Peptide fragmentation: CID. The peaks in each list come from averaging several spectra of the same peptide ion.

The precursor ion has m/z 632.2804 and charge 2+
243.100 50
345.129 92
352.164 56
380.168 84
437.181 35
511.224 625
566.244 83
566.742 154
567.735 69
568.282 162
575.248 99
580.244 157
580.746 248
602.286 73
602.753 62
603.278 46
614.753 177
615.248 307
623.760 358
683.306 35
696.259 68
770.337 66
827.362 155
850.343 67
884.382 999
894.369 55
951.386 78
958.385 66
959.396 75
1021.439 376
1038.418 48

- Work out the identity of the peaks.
  568.282 → y4
683.306 → y5 +D
770.337 → y6 +S
827.362 → y7 +G
884.382 → y8 +G
1021.439 → y9 +H
511.224 → y9++
575.248 → y10++ +Q
243.100 → b2 +NQ
380.168 → b3 +H
437.181 → b4 +G
696.259 → b7 +GSD
958.385 → b9 +VY
566.244 → y10-H2O++
566.742 → y10-NH3++
352.164 → a3
623.760 → parent-NH3++
959.396 → b9 iso1

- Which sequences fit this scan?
  NQHGGSDVYMR
Assignment confidence: secure, 99%

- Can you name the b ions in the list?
  b2, b3, b4, b7 and b9.